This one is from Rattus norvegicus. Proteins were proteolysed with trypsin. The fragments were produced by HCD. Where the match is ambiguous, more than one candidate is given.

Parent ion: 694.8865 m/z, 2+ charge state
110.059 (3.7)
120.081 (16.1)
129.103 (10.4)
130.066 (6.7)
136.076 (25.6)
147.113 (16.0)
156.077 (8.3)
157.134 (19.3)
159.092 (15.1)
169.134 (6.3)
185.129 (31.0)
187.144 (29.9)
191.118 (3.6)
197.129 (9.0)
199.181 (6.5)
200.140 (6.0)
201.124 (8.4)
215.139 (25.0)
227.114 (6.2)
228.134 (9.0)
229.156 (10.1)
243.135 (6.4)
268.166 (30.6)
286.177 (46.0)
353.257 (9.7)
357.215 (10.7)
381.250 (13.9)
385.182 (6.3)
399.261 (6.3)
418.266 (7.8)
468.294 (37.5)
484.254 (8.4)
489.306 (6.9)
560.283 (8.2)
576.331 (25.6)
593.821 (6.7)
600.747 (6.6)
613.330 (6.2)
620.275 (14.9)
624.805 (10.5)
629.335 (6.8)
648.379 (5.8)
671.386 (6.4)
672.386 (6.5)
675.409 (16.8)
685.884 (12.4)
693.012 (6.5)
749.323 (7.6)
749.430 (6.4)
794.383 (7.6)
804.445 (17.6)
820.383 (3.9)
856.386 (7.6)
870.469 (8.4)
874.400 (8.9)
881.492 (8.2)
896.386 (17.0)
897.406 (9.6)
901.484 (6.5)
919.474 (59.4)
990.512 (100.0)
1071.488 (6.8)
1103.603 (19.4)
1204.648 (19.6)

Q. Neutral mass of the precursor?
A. Applying (m/z − 1.00728) × 2 yields 1387.758 Da.

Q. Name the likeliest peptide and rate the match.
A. LATLADEVSASLAK, confident

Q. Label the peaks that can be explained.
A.
129.103	y1-H2O
147.113	y1
157.134	a2
185.129	b2
187.144	int TL-CO
197.129	int TL-H2O
200.140	y2-H2O
201.124	y2-NH3
215.139	int TL
268.166	b3-H2O
286.177	b3
357.215	int ATLA
381.250	b4-H2O
399.261	b4
418.266	y4
489.306	y5
576.331	y6
593.821	y12-H2O^2
629.335	y13-H2O^2
675.409	y7
685.884	precursor-H2O^2
804.445	y8
919.474	y9
990.512	y10
1103.603	y11
1204.648	y12

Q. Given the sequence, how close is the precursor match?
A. Calculated m/z 694.8852 implies an error of +1.9 ppm.

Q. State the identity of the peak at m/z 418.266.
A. It is y4 at m/z 418.266: the last 4 residues (SLAK), charge 1+.

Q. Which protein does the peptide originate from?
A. Microtubule-associated protein tau (Mapt, P19332), residues 736 to 749; it is shared, with other genes numbering 1.

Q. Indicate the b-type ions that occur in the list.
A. b2, b3 and b4.